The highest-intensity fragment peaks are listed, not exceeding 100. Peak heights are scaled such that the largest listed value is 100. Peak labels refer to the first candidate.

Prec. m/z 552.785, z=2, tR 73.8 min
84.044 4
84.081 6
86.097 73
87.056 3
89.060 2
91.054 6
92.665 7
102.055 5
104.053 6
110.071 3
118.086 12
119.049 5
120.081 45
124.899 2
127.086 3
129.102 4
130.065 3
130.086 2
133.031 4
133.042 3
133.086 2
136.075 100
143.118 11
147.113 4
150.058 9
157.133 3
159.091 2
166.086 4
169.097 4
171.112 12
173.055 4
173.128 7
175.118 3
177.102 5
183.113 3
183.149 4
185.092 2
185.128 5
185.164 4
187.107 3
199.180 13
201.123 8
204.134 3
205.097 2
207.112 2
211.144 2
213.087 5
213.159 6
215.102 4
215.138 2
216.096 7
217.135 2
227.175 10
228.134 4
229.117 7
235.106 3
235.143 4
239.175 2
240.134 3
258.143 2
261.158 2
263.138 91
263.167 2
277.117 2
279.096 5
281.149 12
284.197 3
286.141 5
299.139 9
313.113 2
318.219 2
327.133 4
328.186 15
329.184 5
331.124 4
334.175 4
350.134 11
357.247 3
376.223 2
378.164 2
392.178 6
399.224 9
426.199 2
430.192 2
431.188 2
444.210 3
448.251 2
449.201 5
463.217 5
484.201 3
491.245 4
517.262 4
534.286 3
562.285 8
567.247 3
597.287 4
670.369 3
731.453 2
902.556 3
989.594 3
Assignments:
118.09 y1
281.15 y2
444.21 y3
171.11 b2
334.18 b3
449.20 b4
562.29 b5
263.14 y2-H2O
426.20 y3-H2O
431.19 b4-H2O
143.12 a2
534.29 a5
328.19 int DLV
350.13 int AYD
376.22 int LVY
392.18 int YDL
463.22 int AYDL
491.25 int YDLV
86.10 immonium L/I
136.08 immonium Y
Shortlist:
1. VAYDLVYYV: probable
PTMs: none
Molecular formula: C55H77N9O15
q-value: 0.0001
From protein: IgGFc-binding protein (FCGBP, Q9Y6R7)
Precursor neutral mass: 1103.555 Da
Specificity: one end was not made by the enzyme
Order not fixed by the main ion series: V1-A2

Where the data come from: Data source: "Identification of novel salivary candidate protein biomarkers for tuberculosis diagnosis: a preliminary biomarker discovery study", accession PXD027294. The material is from Homo sapiens. Protease for the digest: trypsin. Fragmentation was carried out by HCD, with Q Exactive as the instrument.